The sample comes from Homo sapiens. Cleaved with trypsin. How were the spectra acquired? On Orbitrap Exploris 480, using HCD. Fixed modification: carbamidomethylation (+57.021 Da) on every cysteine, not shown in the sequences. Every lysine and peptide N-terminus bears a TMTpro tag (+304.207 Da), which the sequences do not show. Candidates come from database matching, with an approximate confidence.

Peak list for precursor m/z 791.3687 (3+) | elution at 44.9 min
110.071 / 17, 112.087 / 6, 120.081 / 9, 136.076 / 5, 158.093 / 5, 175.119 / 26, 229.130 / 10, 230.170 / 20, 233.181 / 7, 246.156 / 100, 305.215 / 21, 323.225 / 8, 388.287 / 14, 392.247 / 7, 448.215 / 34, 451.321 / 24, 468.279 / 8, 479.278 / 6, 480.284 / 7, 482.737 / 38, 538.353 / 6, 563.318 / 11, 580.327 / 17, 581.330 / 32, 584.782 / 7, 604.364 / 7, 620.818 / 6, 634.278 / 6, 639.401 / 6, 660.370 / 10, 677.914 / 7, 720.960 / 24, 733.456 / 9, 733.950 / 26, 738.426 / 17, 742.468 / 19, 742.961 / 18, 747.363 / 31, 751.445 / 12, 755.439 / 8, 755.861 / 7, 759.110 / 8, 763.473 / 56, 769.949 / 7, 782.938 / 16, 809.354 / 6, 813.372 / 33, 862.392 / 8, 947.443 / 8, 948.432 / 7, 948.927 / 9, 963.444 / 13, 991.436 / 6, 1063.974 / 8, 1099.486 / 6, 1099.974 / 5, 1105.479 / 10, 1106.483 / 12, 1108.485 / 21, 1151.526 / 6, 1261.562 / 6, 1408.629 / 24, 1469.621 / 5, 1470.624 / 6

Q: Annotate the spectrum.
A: 175.119 is y1 +R | 246.156 is y2 +A | 448.215 is y4 +SD | 634.278 is y6 +AD | 747.363 is y7 +L | 862.392 is y8 +D | 991.436 is y9 +E | 1105.479 is y10 +N | 1261.562 is y12 +GV | 1408.629 is y13 +F | 948.432 is y17^2 | 482.737 is b6^2 | 584.782 is b8^2 +FG | 755.861 is b11^2 +VNE | 813.372 is b12^2 +D | 1063.974 is b17^2 | 1099.486 is b18^2 +A | 158.093 is y1-NH3 | 229.130 is y2-NH3 | 947.443 is b6-NH3 | 1151.526 is b8-NH3 | 112.087 is imm R-NH3 | 120.081 is imm F | 305.215 is whole tag | 948.927 is y17^2+i | 1106.483 is y10+i

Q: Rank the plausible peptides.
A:
- GDRSEDFGVNEDLADSDAR (firm)

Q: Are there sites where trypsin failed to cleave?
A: Missed sites: 1, after R3.

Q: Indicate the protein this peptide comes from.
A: Annexin A1 (ANXA1, P04083), residues 186 to 204.